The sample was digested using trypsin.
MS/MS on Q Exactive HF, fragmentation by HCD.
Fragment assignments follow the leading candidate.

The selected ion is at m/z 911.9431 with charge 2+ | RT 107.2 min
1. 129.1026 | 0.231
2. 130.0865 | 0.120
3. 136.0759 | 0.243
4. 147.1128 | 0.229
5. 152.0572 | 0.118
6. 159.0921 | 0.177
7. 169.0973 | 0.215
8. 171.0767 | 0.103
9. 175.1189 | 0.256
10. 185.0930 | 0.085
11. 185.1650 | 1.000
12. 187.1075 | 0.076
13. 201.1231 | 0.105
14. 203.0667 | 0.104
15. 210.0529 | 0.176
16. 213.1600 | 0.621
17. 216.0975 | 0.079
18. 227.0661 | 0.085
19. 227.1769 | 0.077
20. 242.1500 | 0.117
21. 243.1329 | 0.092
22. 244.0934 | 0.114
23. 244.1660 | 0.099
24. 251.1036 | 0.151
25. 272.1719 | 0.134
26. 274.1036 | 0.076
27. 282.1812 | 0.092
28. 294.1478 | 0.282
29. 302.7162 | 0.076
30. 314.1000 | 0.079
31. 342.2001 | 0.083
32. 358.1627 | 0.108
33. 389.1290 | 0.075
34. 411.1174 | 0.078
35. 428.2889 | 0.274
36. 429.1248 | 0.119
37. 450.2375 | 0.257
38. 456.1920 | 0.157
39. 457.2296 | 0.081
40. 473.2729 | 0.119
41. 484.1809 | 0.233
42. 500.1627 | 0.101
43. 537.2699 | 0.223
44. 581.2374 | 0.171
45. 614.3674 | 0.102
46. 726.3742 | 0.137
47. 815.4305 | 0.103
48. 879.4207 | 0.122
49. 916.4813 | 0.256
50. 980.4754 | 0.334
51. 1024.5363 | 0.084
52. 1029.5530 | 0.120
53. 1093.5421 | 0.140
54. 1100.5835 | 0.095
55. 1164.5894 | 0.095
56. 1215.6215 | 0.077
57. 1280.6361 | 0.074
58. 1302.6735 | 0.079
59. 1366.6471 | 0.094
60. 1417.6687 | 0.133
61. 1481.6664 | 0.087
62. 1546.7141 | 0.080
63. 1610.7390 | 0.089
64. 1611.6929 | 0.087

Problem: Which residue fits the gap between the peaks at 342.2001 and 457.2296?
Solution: The gap equals 115.0295 and corresponds to aspartate (D), which has a residue mass of 115.0269.

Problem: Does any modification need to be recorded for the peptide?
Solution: Yes: oxidation on M16.

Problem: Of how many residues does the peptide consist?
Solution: 17 residues long.

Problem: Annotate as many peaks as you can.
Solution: 147.1128 [y(1) +K]; 294.1478 [y(2) +M[Oxidation]]; 450.2375 [y(4) +GV]; 537.2699 [y(5) +S]; 879.4207 [y(8) +NDL]; 980.4754 [y(9) +T]; 1093.5421 [y(10) +L]; 1164.5894 [y(11) +A]; 1366.6471 [y(13) +SD]; 1481.6664 [y(14) +D]; 1610.7390 [y(15) +E]; 213.1600 [b(2) +VL]; 342.2001 [b(3) +E]; 457.2296 [b(4) +D]; 129.1026 [y(1)-H2O]; 130.0865 [y(1)-NH3]; 473.2729 [y(5)-CH4SO]; 1029.5530 [y(10)-CH4SO]; 1215.6215 [y(12)-CH4SO]; 1546.7141 [y(15)-CH4SO]; 185.1650 [a(2)]; 274.1036 [int. SDA]; 358.1627 [int. LED]; 389.1290 [int. DSDA]

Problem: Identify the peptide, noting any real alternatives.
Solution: VLEDSDALTNDLSGVM[Oxidation]K - very strong

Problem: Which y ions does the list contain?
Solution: y1, y2, y4, y5, y8, y9, y10, y11, y13, y14 and y15.